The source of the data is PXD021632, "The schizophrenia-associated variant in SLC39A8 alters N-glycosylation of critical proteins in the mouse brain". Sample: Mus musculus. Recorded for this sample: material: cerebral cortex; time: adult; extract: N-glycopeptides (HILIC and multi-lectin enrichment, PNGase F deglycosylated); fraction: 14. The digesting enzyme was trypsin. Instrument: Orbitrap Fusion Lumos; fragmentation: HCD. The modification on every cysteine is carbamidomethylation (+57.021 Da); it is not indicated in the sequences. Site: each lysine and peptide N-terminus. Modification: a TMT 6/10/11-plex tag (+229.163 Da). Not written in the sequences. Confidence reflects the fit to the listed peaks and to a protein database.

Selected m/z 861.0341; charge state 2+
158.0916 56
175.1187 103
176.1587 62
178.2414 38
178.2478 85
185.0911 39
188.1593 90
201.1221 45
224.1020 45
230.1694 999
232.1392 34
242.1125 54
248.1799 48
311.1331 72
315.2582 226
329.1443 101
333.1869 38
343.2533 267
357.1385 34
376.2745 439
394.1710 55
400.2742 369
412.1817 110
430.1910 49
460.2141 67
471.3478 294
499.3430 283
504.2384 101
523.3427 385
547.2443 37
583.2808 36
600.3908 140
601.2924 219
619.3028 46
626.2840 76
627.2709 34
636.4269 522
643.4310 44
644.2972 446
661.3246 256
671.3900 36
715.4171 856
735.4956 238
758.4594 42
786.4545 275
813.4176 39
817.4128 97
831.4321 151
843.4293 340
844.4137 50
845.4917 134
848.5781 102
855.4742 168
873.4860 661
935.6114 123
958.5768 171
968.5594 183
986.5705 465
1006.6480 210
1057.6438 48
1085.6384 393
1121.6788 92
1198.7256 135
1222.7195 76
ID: LGVTN(deam)ASLVLFK
Confidence in the match: very high, 99%
Alternatives: none found
Chemical formula: C75[13C]8H139N15[15N]2O21
Calculated monoisotopic mass: 1720.0541 Da
Explained intensity: 72%
Bond coverage: 11 of 11
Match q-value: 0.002
Protein match: Limbic system-associated membrane protein (Lsamp, F6SB80)
Residues whose order the peaks leave open: none
Labelled peaks:
158.0916 56 (?)
175.1187 103 (?)
176.1587 62 (?)
178.2414 38 (?)
178.2478 85 (?)
185.0911 39 (?)
188.1593 90 (?)
201.1221 45 (internal-VT)
224.1020 45 (?)
230.1694 999 (tag ion)
232.1392 34 (?)
242.1125 54 (?)
248.1799 48 (?)
311.1331 72 (?)
315.2582 226 (a1+)
329.1443 101 (?)
333.1869 38 (?)
343.2533 267 (b1+)
357.1385 34 (?)
376.2745 439 (y1+)
394.1710 55 (?)
400.2742 369 (b2+)
412.1817 110 (?)
430.1910 49 (?)
460.2141 67 (?)
471.3478 294 (a3+)
499.3430 283 (b3+)
504.2384 101 (?)
523.3427 385 (y2+)
547.2443 37 (?)
583.2808 36 (?)
600.3908 140 (b4+)
601.2924 219 (?)
619.3028 46 (?)
626.2840 76 (?)
627.2709 34 (?)
636.4269 522 (y3+)
643.4310 44 (?)
644.2972 446 (?)
661.3246 256 (?)
671.3900 36 (?)
715.4171 856 (b5+)
735.4956 238 (y4+)
758.4594 42 (a6+)
786.4545 275 (b6+)
813.4176 39 (?)
817.4128 97 (?)
831.4321 151 (?)
843.4293 340 (?)
844.4137 50 (?)
845.4917 134 (a7+)
848.5781 102 (y5+)
855.4742 168 (b7-H2O+)
873.4860 661 (b7+)
935.6114 123 (y6+)
958.5768 171 (a8+)
968.5594 183 (b8-H2O+)
986.5705 465 (b8+)
1006.6480 210 (y7+)
1057.6438 48 (a9+)
1085.6384 393 (b9+)
1121.6788 92 (y8+)
1198.7256 135 (b10+)
1222.7195 76 (y9+)